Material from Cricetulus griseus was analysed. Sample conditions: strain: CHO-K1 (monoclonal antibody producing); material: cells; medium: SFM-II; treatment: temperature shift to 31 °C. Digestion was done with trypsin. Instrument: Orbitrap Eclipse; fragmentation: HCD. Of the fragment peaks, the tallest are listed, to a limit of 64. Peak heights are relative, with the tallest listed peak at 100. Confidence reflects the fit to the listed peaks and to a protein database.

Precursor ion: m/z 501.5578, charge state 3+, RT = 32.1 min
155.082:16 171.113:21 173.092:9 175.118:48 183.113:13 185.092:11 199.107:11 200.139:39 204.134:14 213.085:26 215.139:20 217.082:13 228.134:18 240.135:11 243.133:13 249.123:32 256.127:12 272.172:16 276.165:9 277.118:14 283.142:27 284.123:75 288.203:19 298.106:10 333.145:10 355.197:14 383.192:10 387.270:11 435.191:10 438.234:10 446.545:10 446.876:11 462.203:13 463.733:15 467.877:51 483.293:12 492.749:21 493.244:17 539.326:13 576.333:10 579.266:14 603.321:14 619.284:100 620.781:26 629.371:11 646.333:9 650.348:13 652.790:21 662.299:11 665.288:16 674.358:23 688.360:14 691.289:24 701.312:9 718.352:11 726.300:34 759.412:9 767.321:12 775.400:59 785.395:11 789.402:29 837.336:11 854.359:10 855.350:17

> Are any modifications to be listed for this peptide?
Yes. Reportable: oxidation on M3, carbamidomethylation on C4 and carbamidomethylation on C7.

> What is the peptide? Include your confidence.
TPM(ox)C(cam)AHC(cam)NQVIR
Confidence: 0.99
Not ruled out: none close

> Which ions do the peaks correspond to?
{"467.877": "y11+++", "175.118": "y1+", "789.402": "y6+", "620.781": "y10-CH4SO++", "652.790": "y10++", "171.113": "a2+", "288.203": "y2+", "463.733": "y7++", "579.266": "y9++", "629.371": "y5+", "199.107": "b2+", "387.270": "y3+", "701.312": "y11++"}
Further peaks fit a co-eluting peptide: DPAVPTGGC(cam)K [z=2] - b2+ 213.085, b3+ 284.123, b4+ 383.192, y6+ 619.284, y7+ 718.352